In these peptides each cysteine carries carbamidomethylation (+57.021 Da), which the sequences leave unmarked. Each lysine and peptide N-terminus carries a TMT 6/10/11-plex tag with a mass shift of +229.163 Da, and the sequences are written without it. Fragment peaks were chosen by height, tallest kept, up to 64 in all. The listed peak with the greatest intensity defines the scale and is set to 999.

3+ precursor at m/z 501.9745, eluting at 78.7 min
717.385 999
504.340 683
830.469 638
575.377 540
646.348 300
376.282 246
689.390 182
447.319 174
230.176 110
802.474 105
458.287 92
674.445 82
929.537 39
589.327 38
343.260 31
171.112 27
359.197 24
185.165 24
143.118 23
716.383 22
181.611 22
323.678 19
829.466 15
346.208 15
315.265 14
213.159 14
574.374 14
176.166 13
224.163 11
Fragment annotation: 376.28 [y1 +K] | 447.32 [y2 +A] | 224.16 [y2^2] | 504.34 [y3 +G] | 575.38 [y4 +A] | 674.45 [y5 +V] | 343.26 [b1 +L] | 458.29 [b2 +D] | 589.33 [b3 +M] | 646.35 [b4 +G] | 717.39 [b5 +A] | 830.47 [b6 +L] | 929.54 [b7 +V] | 315.27 [a1] | 689.39 [a5] | 802.47 [a6] | 143.12 [int VA-CO] | 171.11 [int VA]
Ranking:
#1 LDMGALVAGAK - very high, 99%
Explained intensity: 94%
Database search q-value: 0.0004
From protein: Chaperone protein ClpB (clpB, P63285)
Residues: 240-250
Residues the ladder does not order: none

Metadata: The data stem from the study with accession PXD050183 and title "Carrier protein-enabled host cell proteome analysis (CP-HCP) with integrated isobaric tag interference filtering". Sample from Escherichia coli. Enzymatic digestion was performed using trypsin. Which instrument and fragmentation? Orbitrap Fusion and HCD.